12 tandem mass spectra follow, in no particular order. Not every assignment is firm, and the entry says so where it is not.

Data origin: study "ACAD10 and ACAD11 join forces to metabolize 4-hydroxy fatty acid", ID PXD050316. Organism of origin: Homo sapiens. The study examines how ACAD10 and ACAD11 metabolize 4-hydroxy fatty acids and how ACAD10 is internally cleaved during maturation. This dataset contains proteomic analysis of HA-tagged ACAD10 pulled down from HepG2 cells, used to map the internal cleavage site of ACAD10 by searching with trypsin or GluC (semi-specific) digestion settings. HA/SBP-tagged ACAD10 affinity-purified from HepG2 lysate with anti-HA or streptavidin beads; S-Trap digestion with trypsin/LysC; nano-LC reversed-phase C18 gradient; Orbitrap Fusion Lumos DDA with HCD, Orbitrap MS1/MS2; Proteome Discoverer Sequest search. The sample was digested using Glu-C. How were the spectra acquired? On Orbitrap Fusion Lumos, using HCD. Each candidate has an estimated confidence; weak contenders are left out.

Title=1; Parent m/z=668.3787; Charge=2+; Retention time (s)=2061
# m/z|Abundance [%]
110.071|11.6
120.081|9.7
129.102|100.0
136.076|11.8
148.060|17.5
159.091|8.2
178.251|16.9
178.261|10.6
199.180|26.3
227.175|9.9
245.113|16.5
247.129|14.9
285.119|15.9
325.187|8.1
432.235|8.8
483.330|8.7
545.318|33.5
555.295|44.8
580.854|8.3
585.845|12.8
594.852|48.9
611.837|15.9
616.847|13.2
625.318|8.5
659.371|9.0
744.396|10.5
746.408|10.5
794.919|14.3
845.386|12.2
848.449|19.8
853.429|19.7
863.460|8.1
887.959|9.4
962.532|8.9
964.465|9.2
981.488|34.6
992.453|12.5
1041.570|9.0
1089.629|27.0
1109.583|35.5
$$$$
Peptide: LLKQLDDLKVE with a sodium ion in place of a proton (+21.982 Da); the site is not settled
Conf.: 0.90
Explained peaks:
ion	m/z
y1+	148.06
y2+	247.13
y5+	625.32
y7+	853.43
y8+	981.49
y9+	1109.58
y9++	555.30
y10++	611.84
b2+	227.18
b4+	483.33
b7+	848.45
b9+	1089.63
b9++	545.32
b10++	594.85
y8-NH3+	964.47
b10-H2O++	585.85
a2+	199.18
precursor-H2O++	659.37

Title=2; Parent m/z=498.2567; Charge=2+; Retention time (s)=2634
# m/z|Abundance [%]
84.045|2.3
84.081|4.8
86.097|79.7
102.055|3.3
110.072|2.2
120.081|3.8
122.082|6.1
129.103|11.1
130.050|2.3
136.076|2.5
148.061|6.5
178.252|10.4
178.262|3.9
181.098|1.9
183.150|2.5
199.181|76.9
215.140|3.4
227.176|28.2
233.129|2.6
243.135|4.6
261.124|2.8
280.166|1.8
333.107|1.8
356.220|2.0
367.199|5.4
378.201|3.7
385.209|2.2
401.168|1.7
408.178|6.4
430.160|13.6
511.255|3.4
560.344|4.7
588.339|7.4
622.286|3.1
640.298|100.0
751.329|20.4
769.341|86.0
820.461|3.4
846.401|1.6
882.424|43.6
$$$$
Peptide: LLEPIPYE and a sodium ion in place of a proton (+21.982 Da), position not fixed by the fragments
Conf.: 0.90
Explained peaks:
ion	m/z
y2+	333.11
y3+	430.16
y5+	640.30
y6+	769.34
y7+	882.42
b2+	227.18
b3+	356.22
y5-H2O+	622.29
y6-H2O+	751.33
a2+	199.18
internal LE-CO	215.14
internal PY-CO	233.13
internal LE	243.14
internal PY	261.12
E-H2O immonium	84.05
L/I immonium	86.10
E immonium	102.06
Y immonium	136.08

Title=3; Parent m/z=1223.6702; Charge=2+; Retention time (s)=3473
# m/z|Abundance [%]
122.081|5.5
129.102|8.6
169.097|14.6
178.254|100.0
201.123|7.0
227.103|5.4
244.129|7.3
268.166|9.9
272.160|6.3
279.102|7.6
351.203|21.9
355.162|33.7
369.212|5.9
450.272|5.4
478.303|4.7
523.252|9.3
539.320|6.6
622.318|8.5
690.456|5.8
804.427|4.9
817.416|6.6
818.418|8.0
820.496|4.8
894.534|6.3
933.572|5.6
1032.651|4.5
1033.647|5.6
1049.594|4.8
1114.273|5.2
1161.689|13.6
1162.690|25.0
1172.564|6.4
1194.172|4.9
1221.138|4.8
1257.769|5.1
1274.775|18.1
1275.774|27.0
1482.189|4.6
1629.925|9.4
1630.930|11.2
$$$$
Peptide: LPGLPLVTAAVELPEQPAVTVAME at M+1
Conf.: 0.85
Explained peaks:
ion	m/z
y2+	279.10
y8+	817.42
b3+	268.17
b5+	478.30
b7+	690.46
b10+	933.57
b11+	1032.65
b12+	1161.69
b13+	1274.78
y8+ iso1	818.42
b11+ iso1	1033.65
b12+ iso1	1162.69
b13+ iso1	1275.77

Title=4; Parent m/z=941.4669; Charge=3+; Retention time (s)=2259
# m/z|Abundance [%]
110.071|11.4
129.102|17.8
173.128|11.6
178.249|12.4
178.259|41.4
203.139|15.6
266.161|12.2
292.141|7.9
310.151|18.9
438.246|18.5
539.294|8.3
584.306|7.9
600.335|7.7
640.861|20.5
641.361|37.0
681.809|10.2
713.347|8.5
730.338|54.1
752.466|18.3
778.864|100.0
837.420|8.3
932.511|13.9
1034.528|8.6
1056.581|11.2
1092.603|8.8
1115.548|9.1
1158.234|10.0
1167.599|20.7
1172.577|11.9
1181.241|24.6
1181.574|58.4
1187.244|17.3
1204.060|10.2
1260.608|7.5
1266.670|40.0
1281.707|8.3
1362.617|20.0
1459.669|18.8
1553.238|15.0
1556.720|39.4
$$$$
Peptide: SSPNEPKAATLAVPPPEDVQPSAQQLE, carrying a sodium ion in place of a proton (+21.982 Da) at an undetermined site
Conf.: 0.40
Explained peaks:
ion	m/z
y12+	1362.62
y13+	1459.67
y14+	1556.72
b12+	1167.60
b12++	584.31
b13+	1266.67

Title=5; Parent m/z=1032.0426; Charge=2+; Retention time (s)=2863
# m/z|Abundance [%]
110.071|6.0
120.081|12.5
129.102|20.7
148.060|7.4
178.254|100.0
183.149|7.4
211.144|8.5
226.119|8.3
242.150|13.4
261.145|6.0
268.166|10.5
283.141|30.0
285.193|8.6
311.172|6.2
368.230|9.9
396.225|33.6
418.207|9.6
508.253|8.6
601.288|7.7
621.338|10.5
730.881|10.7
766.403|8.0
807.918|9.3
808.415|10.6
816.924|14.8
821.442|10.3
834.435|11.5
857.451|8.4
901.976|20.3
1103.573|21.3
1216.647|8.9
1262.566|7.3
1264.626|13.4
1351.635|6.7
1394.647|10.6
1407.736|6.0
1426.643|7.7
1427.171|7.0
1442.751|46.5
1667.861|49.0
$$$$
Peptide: none found

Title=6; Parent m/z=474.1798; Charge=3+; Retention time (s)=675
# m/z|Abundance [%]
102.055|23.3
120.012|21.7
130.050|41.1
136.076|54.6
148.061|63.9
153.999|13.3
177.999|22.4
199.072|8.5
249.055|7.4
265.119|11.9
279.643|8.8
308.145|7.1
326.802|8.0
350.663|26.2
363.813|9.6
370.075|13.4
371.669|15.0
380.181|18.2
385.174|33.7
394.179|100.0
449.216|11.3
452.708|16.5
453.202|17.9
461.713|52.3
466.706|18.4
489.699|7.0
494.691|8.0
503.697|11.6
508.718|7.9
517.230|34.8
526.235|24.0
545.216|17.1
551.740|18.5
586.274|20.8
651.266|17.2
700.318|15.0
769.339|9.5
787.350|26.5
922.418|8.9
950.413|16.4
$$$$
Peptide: YERHNSYTC(+119.00)E
Conf.: 0.90
Explained peaks:
ion	m/z
y1+	148.06
y2+	370.08
b3+	449.22
b4+	586.27
b5+	700.32
b5++	350.66
b6+	787.35
b6++	394.18
b7+	950.41
b8++	526.24
y1-H2O+	130.05
b6-H2O+	769.34
b6-H2O++	385.17
b7-H2O++	466.71
b8-H2O++	517.23
a2+	265.12
a7+	922.42
E immonium	102.06
Y immonium	136.08

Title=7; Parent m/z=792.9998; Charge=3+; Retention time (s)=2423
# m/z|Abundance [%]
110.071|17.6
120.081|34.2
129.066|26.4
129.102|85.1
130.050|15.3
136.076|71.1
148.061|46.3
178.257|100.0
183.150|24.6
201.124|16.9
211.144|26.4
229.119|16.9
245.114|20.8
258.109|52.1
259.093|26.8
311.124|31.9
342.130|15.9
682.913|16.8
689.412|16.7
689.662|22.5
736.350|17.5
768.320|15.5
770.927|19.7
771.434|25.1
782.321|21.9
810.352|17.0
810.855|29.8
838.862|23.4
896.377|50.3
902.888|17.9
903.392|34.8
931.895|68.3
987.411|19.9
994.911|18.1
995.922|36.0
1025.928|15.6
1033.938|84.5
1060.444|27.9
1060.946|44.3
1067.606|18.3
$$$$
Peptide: AGEEQAGDDRDSGGPVLQFDYE + a sodium ion in place of a proton (+21.982 Da) (site open)
Conf.: 0.90
Explained peaks:
ion	m/z
y1+	148.06
y2+	311.12
y14++	810.35
y16++	896.38
y17++	931.90
y18++	995.92
y19++	1060.44
b2+	129.07
b3+	258.11
b16++	782.32
b17++	838.86
b18++	902.89
b20++	1033.94
y1-H2O+	130.05
y18-NH3++	987.41
internal EE	259.09
F immonium	120.08
Y immonium	136.08
y14++ iso1	810.86
b18++ iso1	903.39
y19++ iso1	1060.95

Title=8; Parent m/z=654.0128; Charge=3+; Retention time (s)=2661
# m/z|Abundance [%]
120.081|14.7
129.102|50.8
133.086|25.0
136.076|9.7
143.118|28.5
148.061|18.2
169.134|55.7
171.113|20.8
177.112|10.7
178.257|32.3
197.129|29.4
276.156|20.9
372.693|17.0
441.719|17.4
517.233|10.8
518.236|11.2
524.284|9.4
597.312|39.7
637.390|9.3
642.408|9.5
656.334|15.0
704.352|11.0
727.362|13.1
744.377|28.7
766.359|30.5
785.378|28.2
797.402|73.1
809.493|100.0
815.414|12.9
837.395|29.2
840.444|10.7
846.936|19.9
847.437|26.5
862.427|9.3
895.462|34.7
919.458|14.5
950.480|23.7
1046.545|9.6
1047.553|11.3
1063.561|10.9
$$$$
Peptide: VAPVSVSDAALLAPEEIKE, carrying a sodium ion in place of a proton (+21.982 Da) at an undetermined site
Conf.: 0.90
Explained peaks:
ion	m/z
y1+	148.06
y2+	276.16
y6+	766.36
y7+	837.40
y8+	950.48
y9+	1063.56
y13++	704.35
y15++	797.40
y16++	846.94
y17++	895.46
y17+++	597.31
b2+	171.11
y9-NH3+	1046.55
a2+	143.12
y16++ iso1	847.44
y9-NH3+ iso1	1047.55

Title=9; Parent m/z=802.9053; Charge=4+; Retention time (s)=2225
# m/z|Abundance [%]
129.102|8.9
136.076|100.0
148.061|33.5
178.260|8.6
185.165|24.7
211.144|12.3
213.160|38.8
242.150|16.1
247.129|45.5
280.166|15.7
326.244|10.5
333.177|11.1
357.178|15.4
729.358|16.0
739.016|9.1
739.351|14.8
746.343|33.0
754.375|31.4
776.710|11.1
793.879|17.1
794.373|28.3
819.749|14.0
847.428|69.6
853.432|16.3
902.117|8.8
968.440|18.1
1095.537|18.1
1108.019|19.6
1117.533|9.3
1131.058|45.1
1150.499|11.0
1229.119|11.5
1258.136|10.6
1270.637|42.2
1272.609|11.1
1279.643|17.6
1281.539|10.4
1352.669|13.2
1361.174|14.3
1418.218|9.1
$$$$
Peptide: VILPNNDRHQITDTTNGHYAPVTYIQVE
Conf.: 0.90
Explained peaks:
ion	m/z
y1+	148.06
y2+	247.13
b2+	213.16
b3+	326.24
b19++	1095.54
b20++	1131.06
b20+++	754.38
b22++	1229.12
b22+++	819.75
b23++	1279.64
b23+++	853.43
b24++	1361.17
y3-H2O+	357.18
b23-H2O++	1270.64
b24-NH3++	1352.67
a2+	185.17
internal LP	211.14
internal QI	242.15
Y immonium	136.08

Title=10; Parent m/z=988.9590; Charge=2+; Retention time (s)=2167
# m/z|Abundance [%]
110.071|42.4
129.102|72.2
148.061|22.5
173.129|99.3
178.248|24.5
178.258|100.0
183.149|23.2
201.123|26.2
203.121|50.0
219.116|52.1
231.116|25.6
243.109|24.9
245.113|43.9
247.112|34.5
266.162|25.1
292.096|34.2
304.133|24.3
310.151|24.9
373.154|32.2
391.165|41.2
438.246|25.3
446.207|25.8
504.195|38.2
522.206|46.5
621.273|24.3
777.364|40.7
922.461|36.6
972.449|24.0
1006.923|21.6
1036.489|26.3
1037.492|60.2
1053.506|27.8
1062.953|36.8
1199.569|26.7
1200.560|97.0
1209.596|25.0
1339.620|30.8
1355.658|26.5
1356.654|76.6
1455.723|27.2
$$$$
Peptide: M(+15.99)VGSMVGVYN(+0.98)GKTFNQVE
Conf.: 0.99
Explained peaks:
ion	m/z
y1+	148.06
y8+	922.46
y9+	1037.49
y10+	1200.56
y12+	1356.65
y13+	1455.72
b2+	247.11
b3+	304.13
b4+	391.17
b5+	522.21
b6+	621.27
b8+	777.36
y12-NH3+	1339.62
b4-H2O+	373.15
b5-H2O+	504.20
a2+	219.12
internal MV-CO	203.12
internal MV	231.12
internal NQ	243.11

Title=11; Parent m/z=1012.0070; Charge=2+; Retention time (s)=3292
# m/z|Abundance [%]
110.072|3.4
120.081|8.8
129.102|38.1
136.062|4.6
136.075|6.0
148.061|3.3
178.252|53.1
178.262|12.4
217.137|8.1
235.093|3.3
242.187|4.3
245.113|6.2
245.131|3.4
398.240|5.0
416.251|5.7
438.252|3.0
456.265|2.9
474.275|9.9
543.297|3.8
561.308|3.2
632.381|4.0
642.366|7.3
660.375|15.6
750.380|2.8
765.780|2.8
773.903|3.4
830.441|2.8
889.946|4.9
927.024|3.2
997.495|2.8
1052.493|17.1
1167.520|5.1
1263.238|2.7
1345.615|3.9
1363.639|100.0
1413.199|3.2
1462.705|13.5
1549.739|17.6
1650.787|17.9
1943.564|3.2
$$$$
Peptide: unassigned

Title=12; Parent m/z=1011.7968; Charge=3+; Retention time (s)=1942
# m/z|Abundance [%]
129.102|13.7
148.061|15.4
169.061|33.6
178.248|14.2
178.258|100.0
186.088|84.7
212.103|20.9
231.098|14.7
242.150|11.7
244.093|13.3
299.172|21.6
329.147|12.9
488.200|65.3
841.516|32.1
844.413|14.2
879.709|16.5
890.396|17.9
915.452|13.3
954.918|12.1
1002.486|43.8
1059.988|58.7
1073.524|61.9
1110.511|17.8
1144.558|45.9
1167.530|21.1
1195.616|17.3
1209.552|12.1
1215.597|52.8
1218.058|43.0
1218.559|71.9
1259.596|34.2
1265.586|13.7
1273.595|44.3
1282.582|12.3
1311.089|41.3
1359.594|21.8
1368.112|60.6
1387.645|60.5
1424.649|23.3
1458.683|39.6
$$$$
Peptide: GQLNGETNTPIEGNQAGDAAASARSLPNEE plus a sodium ion in place of a proton (+21.982 Da), site not determined
Conf.: 0.90
Explained peaks:
ion	m/z
y1+	148.06
y4+	488.20
y7+	844.41
y8+	915.45
y9+	1002.49
y10+	1073.52
y11+	1144.56
y12+	1215.60
y14+	1387.65
y15+	1458.68
y19++	954.92
y21++	1059.99
y22++	1110.51
y23++	1167.53
y24++	1218.06
y25++	1282.58
y26++	1311.09
y27++	1368.11
y28++	1424.65
b2+	186.09
b3+	299.17
b26++	1273.60
y24-NH3++	1209.55
y27-NH3++	1359.59
b2-NH3+	169.06
internal PN	212.10
internal ET	231.10
internal QL	242.15
internal NE	244.09
internal DAAA	329.15
y24++ iso1	1218.56